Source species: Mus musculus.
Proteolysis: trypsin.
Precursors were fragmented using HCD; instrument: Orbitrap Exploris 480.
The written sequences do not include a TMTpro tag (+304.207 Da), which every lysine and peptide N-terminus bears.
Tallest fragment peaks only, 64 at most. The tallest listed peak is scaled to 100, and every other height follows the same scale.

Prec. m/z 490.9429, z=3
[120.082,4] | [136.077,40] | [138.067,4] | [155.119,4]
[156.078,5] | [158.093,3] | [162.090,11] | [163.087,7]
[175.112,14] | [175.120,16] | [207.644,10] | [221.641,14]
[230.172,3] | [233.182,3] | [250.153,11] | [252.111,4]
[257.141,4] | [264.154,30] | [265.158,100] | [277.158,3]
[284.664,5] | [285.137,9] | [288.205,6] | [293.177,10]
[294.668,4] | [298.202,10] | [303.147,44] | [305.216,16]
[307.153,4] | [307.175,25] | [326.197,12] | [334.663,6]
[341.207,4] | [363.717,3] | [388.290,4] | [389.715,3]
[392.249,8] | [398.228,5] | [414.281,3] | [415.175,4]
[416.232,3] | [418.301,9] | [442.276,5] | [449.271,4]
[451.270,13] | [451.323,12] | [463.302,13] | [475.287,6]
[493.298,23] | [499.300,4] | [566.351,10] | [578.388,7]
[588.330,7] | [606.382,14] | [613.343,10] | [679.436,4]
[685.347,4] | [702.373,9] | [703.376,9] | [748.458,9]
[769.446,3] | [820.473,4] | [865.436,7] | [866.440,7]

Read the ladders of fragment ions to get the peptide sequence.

The precursor, m/z 490.9429 with charge state 3+, has neutral mass 1469.807 Da.

The y series goes from the C-terminus, and its starting value is water plus a proton (19.018):
y1 175.120: +156.102 = R
y2 288.205: +113.085 = L/I
y3 451.270: +163.065 = Y
y4 588.330: +137.060 = H
y5 702.373: +114.043 = N
y6 865.436: +163.063 = Y
Subtracting the last y ion from MH+: 605.38 = residues left unassigned

b ladder (N-terminus first), start = proton (1.007):
b1 392.249: +391.242 = S with the terminal +304.21
b2 493.298: +101.049 = T
b3 606.382: +113.084 = L/I
b4 769.446: +163.064 = Y

This spectrum was matched to STLYNHYLR, which has a computed mass of 1469.795 Da. The ladders do not distinguish L from I.

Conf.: 0.99
Assignments: 175.120 is y1, 288.205 is y2, 451.270 is y3, 588.330 is y4, 294.668 is y4^2, 702.373 is y5, 865.436 is y6, 392.249 is b1, 493.298 is b2, 606.382 is b3, 769.446 is b4, 158.093 is y1-NH3, 685.347 is y5-NH3, 475.287 is b2-H2O, 578.388 is a3, 415.175 is int(YNH), 136.077 is Imm-Y, 305.216 is cleaved tag, 866.440 is y6 13C